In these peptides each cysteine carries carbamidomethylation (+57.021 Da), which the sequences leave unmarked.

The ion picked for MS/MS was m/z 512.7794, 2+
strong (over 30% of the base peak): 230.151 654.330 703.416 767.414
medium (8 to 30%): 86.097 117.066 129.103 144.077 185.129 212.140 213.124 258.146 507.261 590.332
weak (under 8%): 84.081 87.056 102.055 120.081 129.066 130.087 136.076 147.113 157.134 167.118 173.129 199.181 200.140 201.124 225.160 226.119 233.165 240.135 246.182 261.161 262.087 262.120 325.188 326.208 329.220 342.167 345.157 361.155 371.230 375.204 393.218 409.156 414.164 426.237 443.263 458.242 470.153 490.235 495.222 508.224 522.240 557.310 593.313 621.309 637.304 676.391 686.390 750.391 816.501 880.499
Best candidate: KEINLLS[Phospho]K [95%]
Monoisotopic mass: 1023.5366 Da | Precursor mass error: +7.5 ppm | Share of listed intensity explained: 55% | Backbone bonds with an ion: 3 of 7 | Precursor neutral mass: 1023.544 Da | Residues the ladder does not order: K1-E2, N4-S7
Fragment matches: y1 at 147.113 | y5 at 654.330 | y6 at 767.414 | b2 at 258.146 | b3 at 371.230 | y1-H2O at 129.103 | y1-NH3 at 130.087 | y3-H3PO4 at 329.220 | y5-NH3 at 637.304 | y6-H2O^2 at 375.204 | b2-H2O at 240.135 | a2 at 230.151 | int NLLS[Phospho] at 508.224 | immonium K-NH3 at 84.081 | immonium L/I at 86.097 | immonium N at 87.056 | immonium E at 102.055

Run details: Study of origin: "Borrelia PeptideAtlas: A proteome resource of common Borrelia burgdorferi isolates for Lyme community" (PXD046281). Origin (species): Borreliella burgdorferi. Conditions of this sample: run type: fraction series; strain: B31-5A4; extract: total proteome, high pH reversed-phase fractionation; fraction: fraction 11.